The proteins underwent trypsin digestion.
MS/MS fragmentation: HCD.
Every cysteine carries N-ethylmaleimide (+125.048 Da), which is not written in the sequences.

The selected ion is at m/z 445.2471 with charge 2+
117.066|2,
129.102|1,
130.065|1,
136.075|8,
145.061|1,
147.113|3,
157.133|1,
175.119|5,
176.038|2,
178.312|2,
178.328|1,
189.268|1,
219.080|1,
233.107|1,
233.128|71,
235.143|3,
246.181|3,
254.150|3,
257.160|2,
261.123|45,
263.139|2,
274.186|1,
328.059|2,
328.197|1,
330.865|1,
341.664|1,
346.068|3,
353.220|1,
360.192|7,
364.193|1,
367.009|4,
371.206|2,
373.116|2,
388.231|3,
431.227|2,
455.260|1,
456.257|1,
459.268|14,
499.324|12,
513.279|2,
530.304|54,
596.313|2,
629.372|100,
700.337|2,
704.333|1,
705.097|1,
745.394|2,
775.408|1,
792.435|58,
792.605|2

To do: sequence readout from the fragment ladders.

A precursor at m/z 445.2471 with charge 2+ means a neutral mass of 888.480 Da.

The y ladder begins at 19.018 (water plus a proton) and is read from the C-terminus:
y1 175.119: +156.101 = R
y2 274.186: +99.067 = V
y3 388.231: +114.045 = N
y4 459.268: +71.037 = A
y5 530.304: +71.036 = A
y6 629.372: +99.068 = V
y7 792.435: +163.063 = Y
Intact peptide (MH+) less the final y ion: 97.05 = P

b series, reading in from the N-terminus, initial value a proton (1.007):
b2 261.123: +260.116 = a gap that fits L/I + M(+15.99), or P + Y (order open)
b3 360.192: +99.069 = V
b4 431.227: +71.035 = A

Peptide matched to the spectrum: PYVAANVR, computed mass 888.482 Da.

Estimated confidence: secure, 99%
Identified fragments: 136.08 -> imm Y; 175.12 -> y1; 233.13 -> a2; 235.14 -> internal-YV-CO; 257.16 -> y2-NH3; 261.12 -> b2; 263.14 -> internal-YV; 274.19 -> y2; 360.19 -> b3; 371.21 -> y3-NH3; 388.23 -> y3; 431.23 -> b4; 459.27 -> y4; 513.28 -> y5-NH3; 530.30 -> y5; 629.37 -> y6; 775.41 -> y7-NH3; 792.44 -> y7